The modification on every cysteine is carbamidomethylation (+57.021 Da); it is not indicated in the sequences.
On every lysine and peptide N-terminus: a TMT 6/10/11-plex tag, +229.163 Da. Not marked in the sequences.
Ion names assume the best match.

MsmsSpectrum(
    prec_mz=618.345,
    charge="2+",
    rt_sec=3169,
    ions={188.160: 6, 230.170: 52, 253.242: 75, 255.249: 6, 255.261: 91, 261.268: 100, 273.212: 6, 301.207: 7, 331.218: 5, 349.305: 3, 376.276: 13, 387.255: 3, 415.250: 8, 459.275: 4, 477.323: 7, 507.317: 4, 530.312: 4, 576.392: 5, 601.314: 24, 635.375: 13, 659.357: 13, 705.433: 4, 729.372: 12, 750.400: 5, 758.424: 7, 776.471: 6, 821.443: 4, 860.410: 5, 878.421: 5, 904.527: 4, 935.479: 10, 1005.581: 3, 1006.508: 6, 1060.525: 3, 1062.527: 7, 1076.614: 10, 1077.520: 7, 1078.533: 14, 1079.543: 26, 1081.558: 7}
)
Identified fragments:
230.170: cleaved tag
273.212: a1
301.207: b1
376.276: y1
387.255: a2
415.250: b2
507.317: y2
601.314: b4
635.375: y3
729.372: b5
750.400: y4
821.443: y5
860.410: b6
935.479: y6
Top hit: ANADQMK
Est. probability: 99%
Formula: C46[13C]8H92N12[15N]2O16S; Theoretical neutral mass: 1234.6746 Da; Cleavages seen: 6 of 6; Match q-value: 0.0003; Protein match: Cilia- and flagella-associated protein 45 (MGAL_10B036346, A0A8B6EZW6); Neutral mass: 1234.675 Da; Order not fixed by the main ion series: none
Further peaks fit a co-eluting peptide: TQAEVTK (2+, m/z 617.87): b2 459.275, y2 477.323, b3 530.312, y3 576.392, b4 659.357, y4 705.433, b5 758.424, y5 776.471, y6 904.527

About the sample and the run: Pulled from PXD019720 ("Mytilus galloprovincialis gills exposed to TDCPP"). Sample from Mytilus galloprovincialis. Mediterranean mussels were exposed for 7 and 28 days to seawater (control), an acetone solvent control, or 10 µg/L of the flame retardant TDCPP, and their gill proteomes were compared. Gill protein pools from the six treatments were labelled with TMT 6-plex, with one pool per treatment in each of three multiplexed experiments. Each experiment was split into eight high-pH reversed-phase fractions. Protein digestion was performed with trypsin. Tandem mass spectra were obtained on LTQ Orbitrap Elite.